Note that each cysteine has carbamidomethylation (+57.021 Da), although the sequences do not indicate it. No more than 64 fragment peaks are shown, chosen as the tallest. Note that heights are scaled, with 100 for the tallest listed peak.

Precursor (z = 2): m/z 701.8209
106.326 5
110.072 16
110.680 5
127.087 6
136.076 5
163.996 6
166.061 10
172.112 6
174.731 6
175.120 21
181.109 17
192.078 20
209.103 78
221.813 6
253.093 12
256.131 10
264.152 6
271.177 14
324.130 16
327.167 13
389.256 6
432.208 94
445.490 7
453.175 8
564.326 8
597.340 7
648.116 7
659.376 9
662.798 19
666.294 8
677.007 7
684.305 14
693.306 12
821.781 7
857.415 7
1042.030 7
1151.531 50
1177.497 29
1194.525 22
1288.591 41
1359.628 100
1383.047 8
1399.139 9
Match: AHDEQEEK(+43.01)FAR, fairly high
Chemical formula: C58H87N19O22; Calculated mass: 1401.6273 Da; Precursor error: -0.0 ppm; Intensity explained: 31%; Neutral mass: 1401.627 Da; Stretches of unproven order: Q5-E7, K8-A10
Identified fragments: 209.103 = b2; 1177.497 = y9-NH3; 1194.525 = y9; 175.120 = y1; 181.109 = a2; 110.072 = Imm-H; 324.130 = b3; 693.306 = p-NH3(2+); 453.175 = b4; 564.326 = y4; 666.294 = y10(2+)

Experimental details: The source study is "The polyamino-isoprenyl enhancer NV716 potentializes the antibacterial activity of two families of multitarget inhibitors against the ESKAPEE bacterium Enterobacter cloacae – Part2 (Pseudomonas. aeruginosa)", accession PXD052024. The biological source of the sample is Pseudomonas aeruginosa BWHPSA046. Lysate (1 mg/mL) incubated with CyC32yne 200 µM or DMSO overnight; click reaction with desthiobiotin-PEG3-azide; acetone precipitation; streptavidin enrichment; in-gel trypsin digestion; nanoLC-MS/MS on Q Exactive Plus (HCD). Recorded for this sample: strain: PAO1; material: total cell lysate; extract: streptavidin enrichment of desthiobiotin-clicked proteins. Protease for the digest: trypsin. The mass spectrometer used for acquisition was Q Exactive Plus. Fragment m/z values are singly charged equivalents where a charge could be assigned, and as recorded otherwise.